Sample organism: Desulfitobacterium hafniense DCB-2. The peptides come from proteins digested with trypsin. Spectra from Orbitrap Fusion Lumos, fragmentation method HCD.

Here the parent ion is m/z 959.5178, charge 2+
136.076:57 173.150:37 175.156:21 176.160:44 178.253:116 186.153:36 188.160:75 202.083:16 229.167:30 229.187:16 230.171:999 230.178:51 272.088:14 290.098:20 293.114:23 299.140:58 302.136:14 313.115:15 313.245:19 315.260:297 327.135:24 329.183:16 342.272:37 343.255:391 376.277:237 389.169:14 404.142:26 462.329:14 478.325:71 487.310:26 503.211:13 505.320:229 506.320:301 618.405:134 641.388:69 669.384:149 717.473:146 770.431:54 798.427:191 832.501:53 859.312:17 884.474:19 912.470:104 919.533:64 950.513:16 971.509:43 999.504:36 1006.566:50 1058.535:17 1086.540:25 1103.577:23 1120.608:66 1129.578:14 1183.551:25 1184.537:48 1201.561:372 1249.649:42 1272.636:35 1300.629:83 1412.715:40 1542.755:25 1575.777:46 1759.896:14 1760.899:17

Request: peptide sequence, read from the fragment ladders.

Precursor m/z 959.5178 at 2+ works out to 1917.021 Da neutral mass.

y-ion ladder, read starting at the C-terminus, from H2O plus a proton (19.018):
y1 376.277: +357.259 = K(+229.16)
y2 505.320: +129.043 = E
y3 618.405: +113.085 = L/I
y4 717.473: +99.068 = V
y5 832.501: +115.028 = D
y6 919.533: +87.032 = S
y7 1006.566: +87.033 = S
y8 1120.608: +114.042 = N
y9 1249.649: +129.041 = E
y10 1412.715: +163.066 = Y
y11 1575.777: +163.062 = Y
Difference between MH+ and the last y ion: 342.25 = L/I with the terminal +229.16

b ladder, read from the N-terminal end, beginning with a proton (1.007):
b1 343.255: +342.248 = L/I with the terminal +229.16
b2 506.320: +163.065 = Y
b3 669.384: +163.064 = Y
b4 798.427: +129.043 = E
b5 912.470: +114.043 = N
b6 999.504: +87.034 = S
b7 1086.540: +87.036 = S
b8 1201.561: +115.021 = D
b9 1300.629: +99.068 = V
b11 1542.755: +242.126 = a gap, perhaps E + L/I
Last b ion to MH+ minus water: 357.26 = K(+229.16)

Match = (+229.16)-IYYENSSDVIEK(+229.16), mass (calc.) = 1917.014 Da. Caveat: nothing in these steps tells L from I.

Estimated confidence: confident
Peak labels: 136.076 is imm(Y); 202.083 is int(NS); 230.171 is tag ion; 272.088 is int(SSD-H2O); 290.098 is int(SSD); 293.114 is int(YE); 299.140 is int(YY-CO); 302.136 is int(SDV); 315.260 is a1; 327.135 is int(YY); 343.255 is b1; 376.277 is y1; 389.169 is int(SSDV); 404.142 is int(NSSD); 478.325 is a2; 487.310 is y2-H2O; 505.320 is y2; 506.320 is b2; 618.405 is y3; 641.388 is a3; 669.384 is b3; 717.473 is y4; 770.431 is a4; 798.427 is b4; 832.501 is y5; 884.474 is a5; 912.470 is b5; 919.533 is y6; 950.513 is precursor-H2O++; 971.509 is a6; 999.504 is b6; 1006.566 is y7; 1058.535 is a7; 1086.540 is b7; 1103.577 is y8-NH3; 1120.608 is y8; 1183.551 is b8-H2O; 1184.537 is b8-NH3; 1201.561 is b8; 1249.649 is y9; 1272.636 is a9; 1300.629 is b9; 1412.715 is y10; 1542.755 is b11; 1575.777 is y11